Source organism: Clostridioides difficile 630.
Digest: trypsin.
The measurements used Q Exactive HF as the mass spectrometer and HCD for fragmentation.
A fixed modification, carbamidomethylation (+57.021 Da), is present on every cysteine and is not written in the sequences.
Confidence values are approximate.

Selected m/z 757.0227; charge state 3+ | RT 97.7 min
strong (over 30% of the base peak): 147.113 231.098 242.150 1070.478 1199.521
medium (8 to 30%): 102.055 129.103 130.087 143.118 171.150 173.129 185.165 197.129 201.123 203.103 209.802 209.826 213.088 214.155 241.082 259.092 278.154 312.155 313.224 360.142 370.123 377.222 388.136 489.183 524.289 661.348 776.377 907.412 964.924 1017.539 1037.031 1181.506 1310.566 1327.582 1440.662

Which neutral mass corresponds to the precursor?
Result 2268.046 Da; calc: (m/z − 1.00728) × 3.

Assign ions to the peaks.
{"147.11": "y1", "278.15": "y2", "377.22": "y3", "524.29": "y4", "661.35": "y5", "776.38": "y6", "907.41": "y7", "1070.48": "y8", "1199.52": "y9", "1327.58": "y10", "1440.66": "y11", "964.92": "y15++", "242.15": "b3", "129.10": "y1-H2O", "130.09": "y1-NH3", "1181.51": "y9-H2O", "1310.57": "y10-NH3", "214.16": "a3", "173.13": "internal-VT-CO", "201.12": "internal-VT", "203.10": "internal-TE-CO", "213.09": "internal-TE-H2O", "231.10": "internal-TE", "241.08": "internal-EE-H2O", "259.09": "internal-EE", "360.14": "internal-TEE", "370.12": "internal-EEE-H2O", "388.14": "internal-EEE", "489.18": "internal-TEEE", "102.06": "immonium E"}

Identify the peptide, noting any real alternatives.
AGIVTEEELQEYMDHFVMK
Probability: 99%